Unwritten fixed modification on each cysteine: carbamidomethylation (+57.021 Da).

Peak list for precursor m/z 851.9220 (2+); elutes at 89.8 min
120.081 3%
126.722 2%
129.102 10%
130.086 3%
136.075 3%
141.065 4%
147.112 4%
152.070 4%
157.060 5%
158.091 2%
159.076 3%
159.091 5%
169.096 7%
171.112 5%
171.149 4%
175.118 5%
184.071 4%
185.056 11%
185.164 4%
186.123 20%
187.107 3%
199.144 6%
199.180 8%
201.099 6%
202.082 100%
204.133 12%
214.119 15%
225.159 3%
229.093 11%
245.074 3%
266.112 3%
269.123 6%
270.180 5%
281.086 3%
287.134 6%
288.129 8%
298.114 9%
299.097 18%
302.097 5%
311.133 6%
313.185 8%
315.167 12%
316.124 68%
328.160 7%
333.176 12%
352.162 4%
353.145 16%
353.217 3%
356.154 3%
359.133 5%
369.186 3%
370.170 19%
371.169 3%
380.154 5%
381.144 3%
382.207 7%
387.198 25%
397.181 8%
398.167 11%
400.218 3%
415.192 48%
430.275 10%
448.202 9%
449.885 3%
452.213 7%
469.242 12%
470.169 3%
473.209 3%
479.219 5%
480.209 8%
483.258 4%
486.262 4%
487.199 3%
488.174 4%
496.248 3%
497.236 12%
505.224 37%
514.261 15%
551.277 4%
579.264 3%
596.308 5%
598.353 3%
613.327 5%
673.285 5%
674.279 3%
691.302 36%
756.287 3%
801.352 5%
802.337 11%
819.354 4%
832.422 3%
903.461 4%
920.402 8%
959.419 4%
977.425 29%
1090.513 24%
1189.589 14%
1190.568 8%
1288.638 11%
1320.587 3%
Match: SNNVVVLGTQWGDEGK (99%)
Calculated mass: 1701.8322 Da | Mass error: -1.6 ppm | Explained intensity: 78% | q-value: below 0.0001 | Protein match: Adenylosuccinate synthetase (purA, B4F271) | Protein's organism: Proteus mirabilis | Precursor neutral mass: 1701.829 Da | Residues whose order the peaks leave open: S1-N2
Fragment matches:
147.112,y1
204.133,y2
333.176,y3
448.202,y4
505.224,y5
691.302,y6
819.354,y7
920.402,y8
977.425,y9
1090.513,y10
1189.589,y11
1288.638,y12
202.082,b2
316.124,b3
415.192,b4
514.261,b5
613.327,b6
129.102,y1-H2O
130.086,y1-NH3
186.123,y2-H2O
187.107,y2-NH3
315.167,y3-H2O
673.285,y6-H2O
674.279,y6-NH3
801.352,y7-H2O
802.337,y7-NH3
959.419,y9-H2O
480.209,y9-H2O^2
184.071,b2-H2O
185.056,b2-NH3
298.114,b3-H2O
299.097,b3-NH3
397.181,b4-H2O
398.167,b4-NH3
496.248,b5-H2O
497.236,b5-NH3
596.308,b6-NH3
288.129,a3
387.198,a4
486.262,a5
141.065,int. GT-H2O
159.076,int. GT
171.112,int. LG
171.149,int. VV-CO
199.144,int. VV
201.099,int. NN-CO
214.119,int. NV
229.093,int. NN
245.074,int. DE
269.123,int. GTQ-H2O
270.180,int. VLG
287.134,int. GTQ
302.097,int. GDE
313.185,int. NVV
328.160,int. NNV
359.133,int. WGD
400.218,int. LGTQ
473.209,int. GTQW
488.174,int. WGDE
159.091,immonium W

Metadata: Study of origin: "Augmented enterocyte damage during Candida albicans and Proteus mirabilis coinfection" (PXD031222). Species listed for the study: Candida albicans and Proteus mirabilis HI4320. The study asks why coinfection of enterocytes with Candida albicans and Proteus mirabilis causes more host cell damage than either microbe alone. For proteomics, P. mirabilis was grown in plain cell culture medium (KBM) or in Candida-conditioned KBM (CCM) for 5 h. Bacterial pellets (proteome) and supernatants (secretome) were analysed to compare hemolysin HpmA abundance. Recorded for this sample: strain: HI4320; medium: KBM cell culture medium; treatment: none (unconditioned medium); time: 5 h. Digestion protease: trypsin. The data come from Q Exactive HF.